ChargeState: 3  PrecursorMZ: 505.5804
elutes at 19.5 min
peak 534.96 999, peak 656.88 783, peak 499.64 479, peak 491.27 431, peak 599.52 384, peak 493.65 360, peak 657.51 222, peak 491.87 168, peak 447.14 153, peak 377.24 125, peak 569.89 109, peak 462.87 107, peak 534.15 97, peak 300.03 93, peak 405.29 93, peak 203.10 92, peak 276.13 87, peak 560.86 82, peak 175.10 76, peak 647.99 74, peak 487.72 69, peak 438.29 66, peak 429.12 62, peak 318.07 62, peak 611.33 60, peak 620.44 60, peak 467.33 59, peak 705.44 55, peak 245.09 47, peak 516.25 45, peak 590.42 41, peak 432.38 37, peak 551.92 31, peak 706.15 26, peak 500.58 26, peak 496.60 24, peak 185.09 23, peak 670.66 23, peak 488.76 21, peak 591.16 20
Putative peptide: DSDESGDK[TMTpro]TTR [99%]
Calculated monoisotopic mass: 1513.7181 Da; Error: +0.8 ppm; Intensity explained: 74%; Bond coverage: 8 of 10; Measured neutral mass: 1513.719 Da
Ion assignments:
m/z 534.96: y7²⁺
m/z 656.88: y9²⁺
m/z 499.64: parent-H2O³⁺
m/z 491.27: y6²⁺
m/z 599.52: y8²⁺
m/z 447.14: b4
m/z 377.24: y3
m/z 569.89: b8²⁺
m/z 462.87: y5²⁺
m/z 534.15: b5
m/z 300.03: b3-H2O
m/z 405.29: y4²⁺
m/z 203.10: b2
m/z 276.13: y2
m/z 560.86: b8-H2O²⁺
m/z 429.12: b4-H2O
m/z 318.07: b3
m/z 620.44: b9²⁺
m/z 706.15: b7
m/z 185.09: b2-H2O
m/z 591.16: b6

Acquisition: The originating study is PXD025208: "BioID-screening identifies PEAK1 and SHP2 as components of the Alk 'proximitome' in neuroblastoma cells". Sample origin: Homo sapiens. The study used BioID proximity labelling to identify proteins near the receptor tyrosine kinase ALK in neuroblastoma cells. Cells expressing inducible ALK-BirA* fusions were stimulated with ALKAL ligands with or without the ALK inhibitor lorlatinib. Biotinylated proteins were pulled down and quantified by TMT multiplexing. Conditions of this sample: strain: neuroblastoma cell line expressing inducible ALK-BirA*; material: cells; extract: streptavidin pull-down of biotinylated proteins. Protease for the digest: trypsin. Note that the data were acquired on Orbitrap Fusion Lumos with CID fragmentation. Fragment masses are of low resolution, good to about 0.5 m/z.